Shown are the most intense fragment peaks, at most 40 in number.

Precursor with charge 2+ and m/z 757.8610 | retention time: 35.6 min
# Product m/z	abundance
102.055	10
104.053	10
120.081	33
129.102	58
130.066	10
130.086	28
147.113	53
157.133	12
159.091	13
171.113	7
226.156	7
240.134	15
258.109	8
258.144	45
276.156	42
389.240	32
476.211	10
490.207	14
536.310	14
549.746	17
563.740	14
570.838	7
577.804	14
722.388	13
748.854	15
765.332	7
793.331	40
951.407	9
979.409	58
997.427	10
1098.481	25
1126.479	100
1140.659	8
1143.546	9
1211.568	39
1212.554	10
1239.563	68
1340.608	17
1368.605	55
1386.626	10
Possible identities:
#1 MNDRFEWFLEK	confident
Mods: none
Formula: C70H99N17O19S
Theoretical neutral mass: 1513.7024 Da
Mass error: +3.3 ppm
Share of listed intensity explained: 85%
Cleavages seen: 6 of 10
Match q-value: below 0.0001
From protein: Ribosomal RNA small subunit methyltransferase E (Celly_2594, F0RIR7)
Location: 86-96
Organism: Cellulophaga lytica
Residues whose order the peaks leave open: M1-D3, R4-E6
Peak assignments: 147.113 y1 +K, 276.156 y2 +E, 389.240 y3 +L, 536.310 y4 +F, 722.388 y5 +W, 577.804 y8 2+ +RFE, 793.331 b6, 979.409 b7 +W, 490.207 b7 2+, 1126.479 b8 +F, 563.740 b8 2+, 1239.563 b9 +L, 1368.605 b10 +E, 129.102 y1-H2O, 130.086 y1-NH3, 258.144 y2-H2O, 765.332 a6, 1098.481 a8, 1211.568 a9, 1340.608 a10, 748.854 prec-H2O 2+, 102.055 imm(E), 104.053 imm(M), 120.081 imm(F), 159.091 imm(W)

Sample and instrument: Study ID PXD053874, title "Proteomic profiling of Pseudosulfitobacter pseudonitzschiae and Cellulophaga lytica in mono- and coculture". The study covers Cellulophaga lytica and Pseudosulfitobacter pseudonitzschiae. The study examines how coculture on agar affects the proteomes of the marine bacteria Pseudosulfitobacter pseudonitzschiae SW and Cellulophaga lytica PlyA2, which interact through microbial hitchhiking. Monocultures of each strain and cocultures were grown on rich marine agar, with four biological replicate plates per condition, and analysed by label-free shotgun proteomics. Conditions of this sample: material: cells from agar colonies; medium: RMAR agar (1.2% agar). Digestion of the proteins employed trypsin. Recorded with HCD fragmentation (instrument: Orbitrap Exploris 480).